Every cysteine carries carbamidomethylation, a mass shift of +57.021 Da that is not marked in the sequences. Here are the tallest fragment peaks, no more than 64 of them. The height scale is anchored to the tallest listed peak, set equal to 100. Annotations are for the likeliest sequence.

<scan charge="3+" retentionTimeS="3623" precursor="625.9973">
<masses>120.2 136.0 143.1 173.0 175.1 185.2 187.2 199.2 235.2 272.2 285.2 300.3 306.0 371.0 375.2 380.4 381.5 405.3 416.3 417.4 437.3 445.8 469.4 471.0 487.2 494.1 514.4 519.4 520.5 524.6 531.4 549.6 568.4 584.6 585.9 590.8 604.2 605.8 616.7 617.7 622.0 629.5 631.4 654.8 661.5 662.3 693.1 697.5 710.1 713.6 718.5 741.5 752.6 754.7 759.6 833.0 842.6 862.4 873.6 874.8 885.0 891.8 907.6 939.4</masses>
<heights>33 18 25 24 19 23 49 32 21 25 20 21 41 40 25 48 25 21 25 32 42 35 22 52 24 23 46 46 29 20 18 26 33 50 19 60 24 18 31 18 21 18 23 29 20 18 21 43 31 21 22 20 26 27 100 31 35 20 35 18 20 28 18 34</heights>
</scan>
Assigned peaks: 175.1 = y(1) +R, 416.3 = y(3) +LK, 531.4 = y(4) +D, 759.6 = y(6) +PM, 380.4 = y(6)(2+), 873.6 = y(7) +N, 494.1 = y(8)(2+) +I, 173.0 = b(1) +(+43.01)-E, 417.4 = b(8)(2+), 445.8 = b(9)(2+) +G, 568.4 = b(16)(3+), 741.5 = y(6)-18, 136.0 = immonium Y, 874.8 = y(7) 13C
Possible identities:
* (+43.01)-EGAKYVAAGINPMDLKR: 0.35
Precursor neutral mass: 1874.970 Da

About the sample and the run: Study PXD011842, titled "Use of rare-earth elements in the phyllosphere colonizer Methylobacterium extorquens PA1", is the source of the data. Source organism: Methylorubrum extorquens PA1. Proteins were cut into peptides with trypsin. The spectra come from Orbitrap Fusion, and fragmentation was by HCD. Expect fragment mass errors of up to 0.5 m/z.